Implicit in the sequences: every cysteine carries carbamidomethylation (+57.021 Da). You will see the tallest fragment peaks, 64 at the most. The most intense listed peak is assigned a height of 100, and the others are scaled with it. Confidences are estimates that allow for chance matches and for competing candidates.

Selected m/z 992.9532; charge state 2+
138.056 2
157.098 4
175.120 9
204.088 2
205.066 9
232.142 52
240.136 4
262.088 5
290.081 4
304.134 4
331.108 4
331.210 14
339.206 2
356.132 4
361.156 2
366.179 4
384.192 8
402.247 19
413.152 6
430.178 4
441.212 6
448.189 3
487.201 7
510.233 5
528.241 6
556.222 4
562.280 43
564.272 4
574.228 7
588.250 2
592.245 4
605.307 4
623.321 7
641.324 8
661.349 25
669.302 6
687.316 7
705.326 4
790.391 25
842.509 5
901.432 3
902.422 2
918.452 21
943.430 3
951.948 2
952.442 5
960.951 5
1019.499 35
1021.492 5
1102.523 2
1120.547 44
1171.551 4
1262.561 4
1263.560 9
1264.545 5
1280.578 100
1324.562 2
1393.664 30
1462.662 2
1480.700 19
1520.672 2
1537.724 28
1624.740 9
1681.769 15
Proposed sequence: VGM(ox)GSGSICTTQEVCAVGR [high]
Mods: oxidation on M3
Molecular formula: C77H133N25O30S3
Monoisotopic mass: 1983.8812 Da
Error: +5.3 ppm
Matched intensity: 85%
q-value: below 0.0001
Residues whose order the peaks leave open: V1-G2
Fragment assignments: 175.120 [y_1 +R], 232.142 [y_2 +G], 331.210 [y_3 +V], 402.247 [y_4 +A], 562.280 [y_5 +C], 661.349 [y_6 +V], 790.391 [y_7 +E], 918.452 [y_8 +Q], 1019.499 [y_9 +T], 1120.547 [y_10 +T], 1280.578 [y_11 +C], 1393.664 [y_12 +I], 1480.700 [y_13 +S], 1537.724 [y_14 +G], 1624.740 [y_15 +S], 1681.769 [y_16 +G], 157.098 [b_2 +VG], 304.134 [b_3 +M(ox)], 361.156 [b_4 +G], 448.189 [b_5 +S], 592.245 [b_7 +GS], 705.326 [b_8 +I], 1324.562 [b_13], 901.432 [y_8-NH3], 1262.561 [y_11-H2O], 1263.560 [y_11-NH3], 240.136 [b_3-CH4SO], 384.192 [b_5-CH4SO], 430.178 [b_5-H2O], 441.212 [b_6-CH4SO], 487.201 [b_6-H2O], 528.241 [b_7-CH4SO], 574.228 [b_7-H2O], 687.316 [b_8-H2O], 960.951 [prec-CH4SO++], 205.066 [internal-GM(ox)], 262.088 [internal-CT]

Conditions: Organism of origin: Arabidopsis thaliana. Sample conditions: strain: Col-0; genotype: wild type; material: seedlings (cotyledons); treatment: lincomycin; time: 6 days after sowing; extract: soluble protein fraction. Peptides were produced with trypsin as the protease. The instrument was Q Exactive.